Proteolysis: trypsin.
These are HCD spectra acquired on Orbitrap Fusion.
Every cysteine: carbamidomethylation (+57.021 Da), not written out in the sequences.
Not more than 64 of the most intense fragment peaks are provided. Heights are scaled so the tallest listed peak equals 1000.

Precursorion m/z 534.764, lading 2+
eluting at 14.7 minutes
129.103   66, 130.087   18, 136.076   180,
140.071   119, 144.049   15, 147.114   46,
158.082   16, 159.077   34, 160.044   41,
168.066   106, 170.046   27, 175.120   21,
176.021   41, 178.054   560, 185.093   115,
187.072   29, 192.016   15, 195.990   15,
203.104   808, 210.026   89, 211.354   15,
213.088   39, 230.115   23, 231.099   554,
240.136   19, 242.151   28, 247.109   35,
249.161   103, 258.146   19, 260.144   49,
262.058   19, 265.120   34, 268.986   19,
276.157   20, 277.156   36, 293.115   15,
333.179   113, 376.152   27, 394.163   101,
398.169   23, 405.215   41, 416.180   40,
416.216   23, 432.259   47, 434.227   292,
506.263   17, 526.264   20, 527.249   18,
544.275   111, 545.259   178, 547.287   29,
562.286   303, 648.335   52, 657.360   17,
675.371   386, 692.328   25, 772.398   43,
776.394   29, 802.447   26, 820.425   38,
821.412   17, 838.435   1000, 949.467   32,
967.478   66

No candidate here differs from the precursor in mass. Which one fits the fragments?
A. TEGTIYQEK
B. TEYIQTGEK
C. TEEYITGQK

Candidate B. b and y ions matched: 5 for A, 10 for B and 4 for C.

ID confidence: almost certain
Peak assignments: 129.103 is y1-H2O; 130.087 is y1-NH3; 136.076 is imm. Y; 147.114 is y1; 159.077 is internal TG; 187.072 is internal GE; 203.104 is a2; 213.088 is b2-H2O; 230.115 is internal QT; 231.099 is b2; 242.151 is internal IQ; 249.161 is internal YI-CO; 258.146 is y2-H2O; 265.120 is internal EY-CO; 276.157 is y2; 277.156 is internal YI; 293.115 is internal EY; 333.179 is y3; 376.152 is b3-H2O; 394.163 is b3; 405.215 is internal YIQ; 416.180 is internal QTGE; 416.216 is y4-H2O; 434.227 is y4; 506.263 is internal YIQT; 544.275 is y5-H2O; 545.259 is y5-NH3; 562.286 is y5; 657.360 is y6-H2O; 675.371 is y6; 820.425 is y7-H2O; 821.412 is y7-NH3; 838.435 is y7; 949.467 is y8-H2O; 967.478 is y8